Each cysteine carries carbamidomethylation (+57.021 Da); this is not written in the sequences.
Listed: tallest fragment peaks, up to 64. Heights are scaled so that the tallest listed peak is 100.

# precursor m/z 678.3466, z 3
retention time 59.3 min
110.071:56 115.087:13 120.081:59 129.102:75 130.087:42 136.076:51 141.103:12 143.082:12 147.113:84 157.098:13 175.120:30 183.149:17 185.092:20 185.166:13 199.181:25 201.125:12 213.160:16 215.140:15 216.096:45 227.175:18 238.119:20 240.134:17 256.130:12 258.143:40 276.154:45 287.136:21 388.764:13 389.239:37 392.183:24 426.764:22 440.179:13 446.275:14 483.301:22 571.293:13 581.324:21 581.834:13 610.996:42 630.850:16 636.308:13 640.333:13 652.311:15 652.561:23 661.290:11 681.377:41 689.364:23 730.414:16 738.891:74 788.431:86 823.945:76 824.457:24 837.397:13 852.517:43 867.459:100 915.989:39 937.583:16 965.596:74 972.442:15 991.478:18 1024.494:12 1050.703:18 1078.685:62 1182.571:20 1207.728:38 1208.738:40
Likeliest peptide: DSPSAVDTVPLSRFDSALR
Est. probability: 99%
Modifications: none
Elemental formula: C87H141N25O31
Calculated monoisotopic mass: 2032.0225 Da
Error: -2.2 ppm
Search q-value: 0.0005
Protein: GDP-D-glucose phosphorylase 1 (Gdpgp1, Q3TLS3)
Organism: Mus musculus
Precursor neutral mass: 2032.018 Da
Residues the ladder does not order: D1-S2, P10-D15, S16-L18
Fragment assignments: 867.459: y16++, 788.431: y14++, 823.945: y15++, 738.891: y13++, 120.081: immonium F, 610.996: y17+++, 681.377: y12++, 258.143: SAV internal, 915.989: y17++, 175.120: y1, 581.324: y10++, 238.119: PSA-H2O internal, 240.134: SAV-H2O internal, 630.850: y11++, 446.275: y4, 440.179: b5-H2O, 256.130: PSA internal

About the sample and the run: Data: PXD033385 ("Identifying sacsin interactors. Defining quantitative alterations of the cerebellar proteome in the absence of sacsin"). Species listed for the study: Homo sapiens and Mus musculus. The sample: strain: C57BL/6; material: cerebellum; genotype: Sacs knockout; extract: whole tissue lysate (8 M urea); method: Orbitrap Exploris 480. Protease for the digest: trypsin. For these spectra the fragmentation method was HCD.